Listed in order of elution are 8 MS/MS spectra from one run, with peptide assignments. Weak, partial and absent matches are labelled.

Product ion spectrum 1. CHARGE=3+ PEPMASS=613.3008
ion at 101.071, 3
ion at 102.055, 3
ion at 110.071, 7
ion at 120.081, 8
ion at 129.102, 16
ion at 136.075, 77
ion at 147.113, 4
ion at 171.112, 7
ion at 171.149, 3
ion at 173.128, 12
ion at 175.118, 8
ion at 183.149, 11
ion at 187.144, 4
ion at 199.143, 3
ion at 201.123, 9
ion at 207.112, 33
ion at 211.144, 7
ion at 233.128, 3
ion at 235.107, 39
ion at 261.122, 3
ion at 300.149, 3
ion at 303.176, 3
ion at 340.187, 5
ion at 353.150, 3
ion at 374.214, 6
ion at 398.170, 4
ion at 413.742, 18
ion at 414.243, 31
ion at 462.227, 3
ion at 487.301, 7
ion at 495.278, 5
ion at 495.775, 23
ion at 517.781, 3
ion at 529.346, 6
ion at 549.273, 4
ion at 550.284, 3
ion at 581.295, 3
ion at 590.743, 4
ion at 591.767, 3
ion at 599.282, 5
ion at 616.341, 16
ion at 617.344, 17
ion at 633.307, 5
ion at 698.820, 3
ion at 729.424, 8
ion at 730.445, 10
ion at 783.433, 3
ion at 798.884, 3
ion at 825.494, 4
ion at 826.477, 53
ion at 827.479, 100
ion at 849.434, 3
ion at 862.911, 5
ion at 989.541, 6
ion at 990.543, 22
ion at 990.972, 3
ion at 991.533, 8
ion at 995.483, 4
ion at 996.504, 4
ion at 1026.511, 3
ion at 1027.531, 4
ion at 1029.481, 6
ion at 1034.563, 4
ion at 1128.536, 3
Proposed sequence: LGASLMHVADIMHTGER [good]
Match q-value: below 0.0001
Order not fixed by the main ion series: S4-L5, A9-D10, I11-M12, T14-E16
Fragment matches:
175.118 → y_1
462.227 → y_4
599.282 → y_5
300.149 → y_5²⁺
1029.481 → y_9
1128.536 → y_10
633.307 → y_11²⁺
698.820 → y_12²⁺
798.884 → y_14²⁺
862.911 → y_16²⁺
171.112 → b_2
995.483 → b_10
102.055 → E immonium
110.071 → H immonium
Probably mixed in: AYYPIEIAGAR, charge 2, m/z 612.32; its peaks: b_2 235.107, y_3 303.176, y_4 374.214, b_3 398.170, y_5 487.301, y_6 616.341, y_7 729.424, y_8 826.477, y_9 989.541

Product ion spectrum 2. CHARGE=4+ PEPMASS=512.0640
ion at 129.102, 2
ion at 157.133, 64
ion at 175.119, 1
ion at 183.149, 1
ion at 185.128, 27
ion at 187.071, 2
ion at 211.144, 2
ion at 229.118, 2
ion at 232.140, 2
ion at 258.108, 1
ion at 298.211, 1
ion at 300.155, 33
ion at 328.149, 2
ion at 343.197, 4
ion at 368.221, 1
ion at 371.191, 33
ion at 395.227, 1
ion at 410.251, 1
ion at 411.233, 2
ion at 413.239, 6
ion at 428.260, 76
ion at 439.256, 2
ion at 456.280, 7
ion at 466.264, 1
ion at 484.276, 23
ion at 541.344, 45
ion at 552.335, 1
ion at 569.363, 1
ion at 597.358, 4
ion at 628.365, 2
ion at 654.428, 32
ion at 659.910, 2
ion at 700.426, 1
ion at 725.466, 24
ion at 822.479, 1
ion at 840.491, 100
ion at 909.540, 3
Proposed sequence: LKDGTIVPLAKPLPLVDGAK [tentative]
Fragment matches:
909.540 → y_9
659.910 → y_13²⁺
628.365 → b_6
129.102 → y_1-H2O
700.426 → y_14-H2O²⁺
Probably mixed in: AIDALIPVGR, charge 2, m/z 512.81; its peaks: y_1 175.119, b_2 185.128, y_2 232.140, b_3 300.155, b_4 371.191, y_4 428.260, b_5 484.276, y_5 541.344, b_6 597.358, y_6 654.428, y_7 725.466, y_8 840.491

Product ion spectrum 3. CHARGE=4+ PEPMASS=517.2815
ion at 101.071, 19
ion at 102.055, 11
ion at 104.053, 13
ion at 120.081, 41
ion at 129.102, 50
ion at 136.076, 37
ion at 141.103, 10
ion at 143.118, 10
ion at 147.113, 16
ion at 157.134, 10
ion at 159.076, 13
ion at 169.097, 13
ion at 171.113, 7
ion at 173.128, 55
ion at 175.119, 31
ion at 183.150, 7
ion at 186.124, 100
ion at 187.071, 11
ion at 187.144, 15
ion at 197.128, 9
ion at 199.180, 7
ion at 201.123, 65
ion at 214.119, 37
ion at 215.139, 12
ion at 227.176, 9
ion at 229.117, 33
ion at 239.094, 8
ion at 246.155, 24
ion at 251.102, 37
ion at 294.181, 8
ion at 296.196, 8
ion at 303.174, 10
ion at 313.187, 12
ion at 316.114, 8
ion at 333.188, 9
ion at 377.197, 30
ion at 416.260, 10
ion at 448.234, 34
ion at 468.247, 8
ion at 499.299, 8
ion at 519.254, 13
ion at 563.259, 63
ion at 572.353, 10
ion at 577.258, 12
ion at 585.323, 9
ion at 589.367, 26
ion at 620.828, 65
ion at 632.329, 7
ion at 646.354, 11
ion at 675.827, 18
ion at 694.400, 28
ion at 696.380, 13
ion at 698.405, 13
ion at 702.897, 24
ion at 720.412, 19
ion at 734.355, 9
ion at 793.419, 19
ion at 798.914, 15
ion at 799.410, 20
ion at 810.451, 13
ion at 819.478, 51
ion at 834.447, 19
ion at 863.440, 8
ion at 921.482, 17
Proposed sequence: VEIKDIQPPRDLVDAMAR [firm]
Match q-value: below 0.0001
Order not fixed by the main ion series: V1-E2, I3-K4, P8-D11
Fragment matches:
175.119 → y_1
246.155 → y_2
377.197 → y_3
448.234 → y_4
563.259 → y_5
620.828 → y_11²⁺
798.914 → y_14²⁺
229.117 → b_2
585.323 → b_5
698.405 → b_6
646.354 → b_11²⁺
702.897 → b_12²⁺
201.123 → a_2
101.071 → Q immonium
102.055 → E immonium
104.053 → M immonium
799.410 → y_14²⁺+i

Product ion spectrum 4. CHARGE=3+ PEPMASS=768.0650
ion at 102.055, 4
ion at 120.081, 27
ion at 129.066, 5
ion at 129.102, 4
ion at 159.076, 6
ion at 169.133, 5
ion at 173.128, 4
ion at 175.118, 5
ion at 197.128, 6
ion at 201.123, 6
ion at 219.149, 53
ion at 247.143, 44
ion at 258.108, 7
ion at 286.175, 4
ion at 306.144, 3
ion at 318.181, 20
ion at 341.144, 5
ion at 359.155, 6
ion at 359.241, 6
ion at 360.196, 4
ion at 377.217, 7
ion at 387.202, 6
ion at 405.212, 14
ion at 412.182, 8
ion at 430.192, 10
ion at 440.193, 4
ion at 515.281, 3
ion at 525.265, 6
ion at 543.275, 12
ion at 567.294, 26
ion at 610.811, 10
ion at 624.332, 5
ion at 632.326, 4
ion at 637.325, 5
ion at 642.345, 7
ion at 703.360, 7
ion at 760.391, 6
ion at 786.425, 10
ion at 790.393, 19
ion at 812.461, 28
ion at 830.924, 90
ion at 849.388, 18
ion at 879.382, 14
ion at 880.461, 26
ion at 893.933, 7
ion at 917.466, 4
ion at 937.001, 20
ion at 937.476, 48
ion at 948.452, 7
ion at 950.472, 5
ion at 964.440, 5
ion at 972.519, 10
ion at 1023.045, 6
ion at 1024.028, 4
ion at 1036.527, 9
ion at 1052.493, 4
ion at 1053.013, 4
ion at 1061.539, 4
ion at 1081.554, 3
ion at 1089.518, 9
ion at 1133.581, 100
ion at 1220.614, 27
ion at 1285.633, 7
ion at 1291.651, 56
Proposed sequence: AGETALVPYYRPGDPAVADAIR [good]
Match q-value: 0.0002
Order not fixed by the main ion series: A1-G2, P8-R11, P12-D14, P15-D19, A20-I21
Fragment matches:
175.118 → y_1
359.241 → y_3
812.461 → y_8
1081.554 → y_11
830.924 → y_15²⁺
880.461 → y_16²⁺
937.001 → y_17²⁺
972.519 → y_18²⁺
1023.045 → y_19²⁺
129.066 → b_2
258.108 → b_3
359.155 → b_4
430.192 → b_5
543.275 → b_6
642.345 → b_7
341.144 → b_4-H2O
412.182 → b_5-H2O
525.265 → b_6-H2O
624.332 → b_7-H2O
515.281 → a_6
286.175 → int. TAL
102.055 → E immonium
Probably mixed in: VTGFLGSDNKPVPIPDYEAER, charge 3, m/z 768.72; its peaks: b_2 201.123, b_4 405.212, y_7 879.382, y_9 1089.518, y_11 1285.633

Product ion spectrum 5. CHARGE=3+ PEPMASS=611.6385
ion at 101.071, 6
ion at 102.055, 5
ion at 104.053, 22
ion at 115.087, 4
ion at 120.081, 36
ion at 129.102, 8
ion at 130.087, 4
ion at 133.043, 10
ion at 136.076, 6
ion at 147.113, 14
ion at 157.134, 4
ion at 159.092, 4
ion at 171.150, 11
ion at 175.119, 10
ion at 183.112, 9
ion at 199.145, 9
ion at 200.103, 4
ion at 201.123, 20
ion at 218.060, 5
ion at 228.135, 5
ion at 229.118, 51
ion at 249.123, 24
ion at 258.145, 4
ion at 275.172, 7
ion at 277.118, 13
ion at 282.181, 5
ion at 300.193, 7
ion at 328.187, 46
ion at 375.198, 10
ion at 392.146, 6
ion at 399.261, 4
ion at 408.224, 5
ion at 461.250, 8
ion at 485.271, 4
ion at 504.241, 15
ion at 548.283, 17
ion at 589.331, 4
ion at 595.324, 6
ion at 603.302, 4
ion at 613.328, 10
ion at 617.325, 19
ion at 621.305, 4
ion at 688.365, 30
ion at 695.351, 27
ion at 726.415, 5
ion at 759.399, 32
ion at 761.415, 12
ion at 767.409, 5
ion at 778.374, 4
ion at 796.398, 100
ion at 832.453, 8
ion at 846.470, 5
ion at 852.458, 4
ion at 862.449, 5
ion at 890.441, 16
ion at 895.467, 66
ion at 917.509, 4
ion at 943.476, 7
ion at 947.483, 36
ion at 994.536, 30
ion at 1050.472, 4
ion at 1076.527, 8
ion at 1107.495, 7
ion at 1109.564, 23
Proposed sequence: QAITAAGLGC[Carbamidomethyl]MAALEAER [firm]
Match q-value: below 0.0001
Order not fixed by the main ion series: Q1-A2, I3-A5, A6-G7, A16-E17
Fragment matches:
175.119 → y_1
375.198 → y_3
504.241 → y_4
617.325 → y_5
688.365 → y_6
759.399 → y_7
890.441 → y_8
1050.472 → y_9
1107.495 → y_10
200.103 → b_2
485.271 → b_5
613.328 → b_7
726.415 → b_8
595.324 → b_7-H2O
101.071 → a_1
228.135 → int. GLG
102.055 → E immonium
104.053 → M immonium
133.043 → C(cam) immonium
Probably mixed in: LDVVTFSWQK, charge 2, m/z 611.83; its peaks: y_1 147.113, b_2 229.118, y_2 275.172, b_3 328.187, y_3 461.250, y_4 548.283, y_5 695.351, y_6 796.398, y_7 895.467, y_8 994.536, y_9 1109.564

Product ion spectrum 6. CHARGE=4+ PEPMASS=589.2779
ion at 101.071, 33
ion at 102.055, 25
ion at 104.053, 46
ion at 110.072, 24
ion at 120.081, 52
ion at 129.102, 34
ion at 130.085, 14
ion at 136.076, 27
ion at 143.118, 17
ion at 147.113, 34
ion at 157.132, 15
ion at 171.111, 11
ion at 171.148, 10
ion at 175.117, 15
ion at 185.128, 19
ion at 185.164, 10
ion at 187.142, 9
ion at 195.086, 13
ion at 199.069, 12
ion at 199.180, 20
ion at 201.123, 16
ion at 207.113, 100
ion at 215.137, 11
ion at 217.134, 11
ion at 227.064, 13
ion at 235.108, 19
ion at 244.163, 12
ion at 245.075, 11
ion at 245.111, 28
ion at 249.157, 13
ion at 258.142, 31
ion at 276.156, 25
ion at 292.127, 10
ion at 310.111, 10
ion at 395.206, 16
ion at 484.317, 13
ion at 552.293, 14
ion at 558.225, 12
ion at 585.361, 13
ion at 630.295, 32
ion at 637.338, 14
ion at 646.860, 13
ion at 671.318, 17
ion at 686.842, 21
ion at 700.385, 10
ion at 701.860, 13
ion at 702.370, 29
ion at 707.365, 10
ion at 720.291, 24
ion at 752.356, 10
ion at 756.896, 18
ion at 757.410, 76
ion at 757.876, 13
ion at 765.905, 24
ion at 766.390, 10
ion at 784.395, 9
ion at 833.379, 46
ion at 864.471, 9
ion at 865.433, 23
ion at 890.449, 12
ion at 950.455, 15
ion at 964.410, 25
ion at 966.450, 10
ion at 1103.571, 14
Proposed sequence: EDALGHDIMIAADHYLPTDEK [good]
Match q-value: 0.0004
Order not fixed by the main ion series: E1-D2, A3-I8, A11-H14, L16-D19
Fragment matches:
147.113 → y_1
276.156 → y_2
702.370 → y_6
865.433 → y_7
630.295 → y_11²⁺
686.842 → y_12²⁺
752.356 → y_13²⁺
245.075 → b_2
129.102 → y_1-H2O
130.085 → y_1-NH3
258.142 → y_2-H2O
227.064 → b_2-H2O
720.291 → b_7-H2O
833.379 → b_8-H2O
964.410 → b_9-H2O
102.055 → a_1
104.053 → M immonium
110.072 → H immonium
136.076 → Y immonium

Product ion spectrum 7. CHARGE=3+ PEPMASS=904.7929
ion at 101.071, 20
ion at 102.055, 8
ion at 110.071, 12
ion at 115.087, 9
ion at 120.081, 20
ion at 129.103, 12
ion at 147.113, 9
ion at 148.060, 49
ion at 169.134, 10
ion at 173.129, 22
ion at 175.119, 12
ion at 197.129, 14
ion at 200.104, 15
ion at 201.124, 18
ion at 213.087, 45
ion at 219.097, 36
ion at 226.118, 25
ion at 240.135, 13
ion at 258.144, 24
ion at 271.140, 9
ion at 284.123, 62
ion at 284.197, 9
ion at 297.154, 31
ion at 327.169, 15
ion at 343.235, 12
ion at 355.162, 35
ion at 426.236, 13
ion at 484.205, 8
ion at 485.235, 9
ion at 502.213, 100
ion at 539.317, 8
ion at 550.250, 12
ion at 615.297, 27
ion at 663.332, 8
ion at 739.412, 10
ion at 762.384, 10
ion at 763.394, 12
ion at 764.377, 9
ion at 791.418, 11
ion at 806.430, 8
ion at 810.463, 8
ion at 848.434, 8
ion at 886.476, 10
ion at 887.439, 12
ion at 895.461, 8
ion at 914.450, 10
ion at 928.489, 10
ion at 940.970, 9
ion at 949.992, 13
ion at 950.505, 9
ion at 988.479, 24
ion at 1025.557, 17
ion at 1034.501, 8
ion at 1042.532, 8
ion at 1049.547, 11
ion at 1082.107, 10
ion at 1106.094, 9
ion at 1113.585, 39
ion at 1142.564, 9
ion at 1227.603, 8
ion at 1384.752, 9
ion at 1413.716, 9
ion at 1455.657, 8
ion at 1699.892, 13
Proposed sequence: SLGLSVELENTKLDEAQAAQLPDAAE [good]
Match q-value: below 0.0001
Order not fixed by the main ion series: S1-L2, L4-E9, T11-L13, D14-A16, Q17-A18, A19-Q20, P22-A24
Fragment matches:
148.060 → y_1
219.097 → y_2
502.213 → y_5
615.297 → y_6
201.124 → b_2
258.144 → b_3
928.489 → b_9
1042.532 → b_10
1384.752 → b_13
1699.892 → b_16
949.992 → b_18²⁺
1049.547 → b_20²⁺
1106.094 → b_21²⁺
484.205 → y_5-H2O
240.135 → b_3-H2O
539.317 → b_6-H2O
940.970 → b_18-H2O²⁺
173.129 → a_2
271.140 → int. AQA
284.123 → int. PDA
284.197 → int. LGL
343.235 → int. TKL
355.162 → int. PDAA
101.071 → Q immonium
102.055 → E immonium

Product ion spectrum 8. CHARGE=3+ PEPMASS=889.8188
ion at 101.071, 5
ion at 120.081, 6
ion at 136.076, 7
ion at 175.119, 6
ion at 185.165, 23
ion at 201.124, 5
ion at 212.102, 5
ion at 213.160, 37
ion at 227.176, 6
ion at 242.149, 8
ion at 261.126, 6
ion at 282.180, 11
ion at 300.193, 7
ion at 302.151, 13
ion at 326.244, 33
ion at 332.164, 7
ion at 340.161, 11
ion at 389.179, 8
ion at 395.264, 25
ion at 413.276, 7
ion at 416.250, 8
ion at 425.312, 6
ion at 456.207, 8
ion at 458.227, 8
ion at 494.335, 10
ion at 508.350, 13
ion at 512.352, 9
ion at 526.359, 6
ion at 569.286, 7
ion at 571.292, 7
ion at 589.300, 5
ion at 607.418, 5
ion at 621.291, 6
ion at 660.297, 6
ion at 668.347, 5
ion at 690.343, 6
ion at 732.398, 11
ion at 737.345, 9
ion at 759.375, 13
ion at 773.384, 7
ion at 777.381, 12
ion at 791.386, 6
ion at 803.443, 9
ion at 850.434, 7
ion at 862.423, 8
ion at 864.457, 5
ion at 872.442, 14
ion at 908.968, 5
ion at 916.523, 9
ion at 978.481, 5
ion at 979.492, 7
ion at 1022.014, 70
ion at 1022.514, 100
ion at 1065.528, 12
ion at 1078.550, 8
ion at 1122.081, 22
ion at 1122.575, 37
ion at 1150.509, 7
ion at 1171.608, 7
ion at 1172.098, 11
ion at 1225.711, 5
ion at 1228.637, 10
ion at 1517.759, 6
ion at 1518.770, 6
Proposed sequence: VILVSLPETTPVSEAAMLQEDLRR [good]
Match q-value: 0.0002
Order not fixed by the main ion series: V1-I2, P7-E8, T9-P11, V12-R23
Fragment matches:
175.119 → y_1
1517.759 → y_13
908.968 → y_16²⁺
1022.014 → y_18²⁺
1078.550 → y_19²⁺
1122.081 → y_20²⁺
1171.608 → y_21²⁺
213.160 → b_2
326.244 → b_3
425.312 → b_4
512.352 → b_5
494.335 → b_5-H2O
607.418 → b_6-H2O
185.165 → a_2
282.180 → int. LVS-H2O
300.193 → int. LVS
413.276 → int. ILVS
101.071 → Q immonium
1022.514 → y_18²⁺+i
1122.575 → y_20²⁺+i
1518.770 → y_13+i
Probably mixed in: TDLQYADDDIPNQLSQIENM[Oxidation]VTK, charge 3, m/z 889.75; its peaks: b_4 458.227, b_5 621.291, y_7 850.434, y_9 1065.528

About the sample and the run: A ground-truth metaproteomics dataset built to benchmark statistical methods for differential protein abundance. Six microbes were grown in biological quadruplicate under one or two conditions (temperature, light, medium, or closely related strains) and their peptides were mixed at defined ratios into three background matrices (mouse feces, sterile corn root, gnotobiotic mouse feces), giving 13 mixes of different complexity in quadruplicate; pure cultures were also measured. Digestion was done with trypsin. Recorded with HCD fragmentation (instrument: Orbitrap Exploris 480).